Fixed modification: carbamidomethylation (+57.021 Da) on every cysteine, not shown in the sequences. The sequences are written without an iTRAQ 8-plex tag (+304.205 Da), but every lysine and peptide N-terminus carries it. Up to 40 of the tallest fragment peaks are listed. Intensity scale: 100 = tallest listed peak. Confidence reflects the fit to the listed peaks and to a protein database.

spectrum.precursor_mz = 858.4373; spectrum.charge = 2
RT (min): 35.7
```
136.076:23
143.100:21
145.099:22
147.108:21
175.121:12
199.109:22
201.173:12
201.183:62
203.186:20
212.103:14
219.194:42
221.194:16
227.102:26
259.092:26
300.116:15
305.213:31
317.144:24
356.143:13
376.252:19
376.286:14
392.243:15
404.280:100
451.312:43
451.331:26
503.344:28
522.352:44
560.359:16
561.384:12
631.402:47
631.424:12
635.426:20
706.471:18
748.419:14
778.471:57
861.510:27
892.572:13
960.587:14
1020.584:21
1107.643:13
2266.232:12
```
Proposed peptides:
1. SVAEGLVFEYPNS, 0.90
Modified residues: only the fixed ones; Elemental formula: C71[13C]7H118N17[15N]O25; Precursor error: -7.0 ppm; Explained intensity: 17%; Backbone bonds with an ion: 6 of 12; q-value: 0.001; Neutral mass: 1714.860 Da
Fragment annotation: 136.08 is immonium Y, 300.12 is y(3)-NH3, 305.21 is intact tag, 317.14 is y(3), 392.24 is b(1), 748.42 is b(5), 861.51 is b(6), 960.59 is b(7), 1107.64 is b(8)

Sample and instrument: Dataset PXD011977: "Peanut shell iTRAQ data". This one is from Arachis hypogaea. Sample conditions: run type: fraction series; material: shell; extract: high-pH reversed-phase peptide fraction; itraq channels: mixed treatment conditions. Peptides were generated by digestion with trypsin. Spectrometer: TripleTOF 5600.